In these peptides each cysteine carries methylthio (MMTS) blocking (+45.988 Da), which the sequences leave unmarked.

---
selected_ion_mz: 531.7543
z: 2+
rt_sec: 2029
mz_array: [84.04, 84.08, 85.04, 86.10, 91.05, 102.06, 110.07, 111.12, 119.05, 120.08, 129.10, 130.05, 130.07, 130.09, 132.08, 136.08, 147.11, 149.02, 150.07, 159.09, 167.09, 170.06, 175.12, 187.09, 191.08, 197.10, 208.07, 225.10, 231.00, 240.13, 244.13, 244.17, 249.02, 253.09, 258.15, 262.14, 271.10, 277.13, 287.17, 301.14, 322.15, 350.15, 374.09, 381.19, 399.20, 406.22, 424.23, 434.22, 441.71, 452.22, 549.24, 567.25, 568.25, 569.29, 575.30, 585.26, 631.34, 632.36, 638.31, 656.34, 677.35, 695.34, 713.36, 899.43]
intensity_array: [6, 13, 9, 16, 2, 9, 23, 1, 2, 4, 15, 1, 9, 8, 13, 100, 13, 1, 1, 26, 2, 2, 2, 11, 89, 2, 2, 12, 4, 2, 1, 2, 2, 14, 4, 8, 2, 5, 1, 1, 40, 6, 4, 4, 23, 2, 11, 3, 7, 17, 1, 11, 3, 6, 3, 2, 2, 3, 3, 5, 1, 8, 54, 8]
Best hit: YWGSGLHDK (firm, 99%)
Calculated monoisotopic mass: 1061.4930 Da | Precursor mass error: +0.9 ppm | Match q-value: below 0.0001 | Protein: Serine/threonine-protein kinase VRK1 (VRK1, Q99986) | Residues the ladder does not order: S4-L6
Peaks accounted for:
84.08 Imm-K-NH3
86.10 Imm-L/I
110.07 Imm-H
129.10 y1-H2O
130.09 y1-NH3
136.08 Imm-Y
147.11 y1
159.09 Imm-W
225.10 int(HD-CO)
240.13 int(SGL-H2O)
244.13 y2-H2O
253.09 int(HD)
258.15 int(SGL)
262.14 y2
322.15 a2
350.15 b2
381.19 y3-H2O
399.20 y3
441.71 y8-NH3^2+
656.34 y6
695.34 y7-H2O
713.36 y7
899.43 y8

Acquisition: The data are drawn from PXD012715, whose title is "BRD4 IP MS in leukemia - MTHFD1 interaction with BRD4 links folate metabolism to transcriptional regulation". The biological source of the sample is Homo sapiens. Sample conditions: material: nuclear extract of leukemia cells; extract: BRD4 immunopurification, on-bead digest. Digestion: trypsin. Instrument and fragmentation method: Q Exactive, HCD.